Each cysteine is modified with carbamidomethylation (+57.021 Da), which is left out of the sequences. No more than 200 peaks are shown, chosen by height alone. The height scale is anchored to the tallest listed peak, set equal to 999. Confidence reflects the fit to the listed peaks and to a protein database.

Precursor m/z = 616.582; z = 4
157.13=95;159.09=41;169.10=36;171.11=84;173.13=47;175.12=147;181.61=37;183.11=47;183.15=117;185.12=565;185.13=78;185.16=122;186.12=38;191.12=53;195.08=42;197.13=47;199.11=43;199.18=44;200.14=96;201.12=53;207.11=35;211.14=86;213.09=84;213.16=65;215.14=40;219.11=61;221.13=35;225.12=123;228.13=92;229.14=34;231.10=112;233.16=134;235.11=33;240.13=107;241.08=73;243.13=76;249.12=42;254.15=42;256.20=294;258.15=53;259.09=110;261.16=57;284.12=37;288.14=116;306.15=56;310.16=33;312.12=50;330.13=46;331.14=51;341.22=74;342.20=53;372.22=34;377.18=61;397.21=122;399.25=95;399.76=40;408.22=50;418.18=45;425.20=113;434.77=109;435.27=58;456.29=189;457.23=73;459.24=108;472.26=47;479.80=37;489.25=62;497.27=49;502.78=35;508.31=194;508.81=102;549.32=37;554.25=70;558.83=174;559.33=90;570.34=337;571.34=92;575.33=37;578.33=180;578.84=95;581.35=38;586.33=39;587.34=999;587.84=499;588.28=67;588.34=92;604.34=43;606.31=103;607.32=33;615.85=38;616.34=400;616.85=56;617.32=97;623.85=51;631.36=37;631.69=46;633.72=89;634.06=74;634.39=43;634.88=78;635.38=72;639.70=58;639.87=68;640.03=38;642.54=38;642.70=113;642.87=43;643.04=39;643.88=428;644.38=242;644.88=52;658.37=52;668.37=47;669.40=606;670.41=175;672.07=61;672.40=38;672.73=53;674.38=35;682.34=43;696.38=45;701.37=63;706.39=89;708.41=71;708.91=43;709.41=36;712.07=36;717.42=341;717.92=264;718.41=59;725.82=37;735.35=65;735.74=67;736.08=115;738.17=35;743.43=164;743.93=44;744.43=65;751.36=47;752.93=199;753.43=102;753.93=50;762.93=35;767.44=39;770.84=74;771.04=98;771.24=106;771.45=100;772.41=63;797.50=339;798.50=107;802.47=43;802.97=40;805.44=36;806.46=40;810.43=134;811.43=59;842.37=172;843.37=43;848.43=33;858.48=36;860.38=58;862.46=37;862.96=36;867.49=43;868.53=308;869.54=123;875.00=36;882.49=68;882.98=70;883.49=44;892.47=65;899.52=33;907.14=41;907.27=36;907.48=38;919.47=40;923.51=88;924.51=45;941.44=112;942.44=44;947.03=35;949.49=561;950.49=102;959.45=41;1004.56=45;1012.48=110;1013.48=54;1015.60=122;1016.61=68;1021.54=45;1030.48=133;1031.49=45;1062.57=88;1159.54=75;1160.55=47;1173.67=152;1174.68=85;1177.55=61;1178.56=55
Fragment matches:
y1 +R	175.12
y4 +PLA	456.29
y5 +N	570.34
y6 +V	669.40
y7 +K	797.50
y7++	399.25
y8 +A	868.53
y8++	434.77
y9 +F	1015.60
y9++	508.31
y10++ +T	558.83
y11 +G	1173.67
y11++	587.34
y12++ +I	643.88
y13++ +F	717.42
y14++ +A	752.93
y15++ +V	802.47
y16++ +C	882.49
y17+++ +K	631.36
y19+++ +IE	712.07
y20+++ +A	735.74
b2 +EE	259.09
b3 +A	330.13
b7	860.38
b8 +V	959.45
b9 +A	1030.48
b10 +F	1177.55
y11-H2O++	578.33
y12-H2O++	634.88
y13-H2O++	708.41
b2-H2O	241.08
b3-H2O	312.12
b4-H2O	425.20
b5-H2O	554.25
b6-H2O	682.34
b7-H2O	842.37
b8-H2O	941.44
b9-H2O	1012.48
b10-H2O	1159.54
a2	231.10
internal AI-CO	157.13
internal VA	171.11
internal PL-CO	183.15
internal AI	185.13
internal AF-CO	191.12
internal AK	200.14
internal PL	211.14
internal IE-CO	215.14
internal AF	219.11
internal TF-CO	221.13
internal IE-H2O	225.12
internal FI-CO	233.16
internal EK-H2O	240.13
internal IE	243.13
internal TF	249.12
internal EK	258.15
internal FI	261.16
internal GTF-H2O	288.14
internal GTF	306.15
internal CVA	331.14
internal GTFA	377.18
internal EKC	418.18
internal KCVA	459.24
y7++ iso1	399.76
y8++ iso1	435.27
y9++ iso1	508.81
y10++ iso1	559.33
y5 iso1	571.34
y11-H2O++ iso1	578.84
y11++ iso1	587.84
y11++ iso2	588.34
y17+++ iso1	631.69
y12-H2O++ iso1	635.38
y12++ iso1	644.38
y12++ iso2	644.88
y6 iso1	670.41
y13-H2O++ iso1	708.91
y13-H2O++ iso2	709.41
y13++ iso1	717.92
y13++ iso2	718.41
y20+++ iso1	736.08
y14++ iso1	753.43
y14++ iso2	753.93
y7 iso1	798.50
y15++ iso1	802.97
b7-H2O iso1	843.37
y8 iso1	869.54
y16++ iso1	882.98
y16++ iso2	883.49
b8-H2O iso1	942.44
b9-H2O iso1	1013.48
y9 iso1	1016.61
b9 iso1	1031.49
b10-H2O iso1	1160.55
y11 iso1	1174.68
b10 iso1	1178.56
Top candidate: EEAIEKCVAFIGTFAKVNPLAR (prob. 99%)
Modifications: only the fixed ones | Chemical formula: C111H179N29O32S | Calculated mass: 2462.2992 Da | Backbone bonds with an ion: 17 of 21 | Protein: Enoyl-CoA delta isomerase 1, mitochondrial (Dmel\CG4598, Q9VL68) | Position in protein: 207-228 | Taxon: Drosophila melanogaster | Neutral mass: 2462.299 Da

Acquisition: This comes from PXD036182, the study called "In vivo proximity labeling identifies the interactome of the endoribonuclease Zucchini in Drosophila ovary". The sample was taken from Drosophila melanogaster. Sample details: material: ovary; genotype: transgenic Zucchini-TurboID; treatment: bait: Zucchini-TurboID; extract: streptavidin-enriched biotinylated peptides. The digestion used trypsin. Fragmentation was carried out by HCD, with Orbitrap Eclipse as the instrument.